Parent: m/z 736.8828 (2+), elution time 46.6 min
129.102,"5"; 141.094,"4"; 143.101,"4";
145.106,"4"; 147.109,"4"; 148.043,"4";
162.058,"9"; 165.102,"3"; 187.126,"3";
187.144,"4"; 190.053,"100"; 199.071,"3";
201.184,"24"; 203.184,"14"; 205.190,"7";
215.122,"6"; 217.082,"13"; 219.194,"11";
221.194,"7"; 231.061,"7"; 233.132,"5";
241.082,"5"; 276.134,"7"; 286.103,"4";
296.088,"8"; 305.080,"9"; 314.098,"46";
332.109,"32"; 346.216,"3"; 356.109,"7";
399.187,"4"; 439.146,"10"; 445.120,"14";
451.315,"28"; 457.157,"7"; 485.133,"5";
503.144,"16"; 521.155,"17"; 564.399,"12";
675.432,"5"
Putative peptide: [Acetyl]-M[Oxidation]DDTLFQLK[iTRAQ8plex]
Estimated confidence: very high, 99%
Formula: C58[13C]7H105N14[15N]O21S; Monoisotopic mass: 1471.7535 Da; Precursor error: -1.7 ppm; Share of listed intensity explained: 67%; Backbone bonds with an ion: 5 of 8; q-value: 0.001; Protein match: Procollagen (Type III) N-endopeptidase (Predicted), isoform CRA_b (Pcoln3_predicted, A6IZW3); Neutral mass: 1471.751 Da; Residues whose order the peaks leave open: D3-T4, L5-Q7
Marked peaks: 451.32 is y1, 564.40 is y2, 190.05 is b1, 305.08 is b2, 521.16 is b4, 675.43 is y3-NH3, 241.08 is b2-CH4SO, 356.11 is b3-CH4SO, 457.16 is b4-CH4SO, 503.14 is b4-H2O, 162.06 is a1, 199.07 is int. DT-H2O, 217.08 is int. DT, 231.06 is int. DD, 276.13 is int. FQ, 314.10 is int. DDT-H2O, 332.11 is int. DDT

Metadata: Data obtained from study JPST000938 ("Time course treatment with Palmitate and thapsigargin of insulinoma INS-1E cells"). Sample: Rattus rattus. Recorded for this sample: material: INS-1E insulinoma cells; strain: INS-1E. The protein sample was treated with trypsin for digestion. Fragmentation by HCD; spectra measured on LTQ Orbitrap Velos.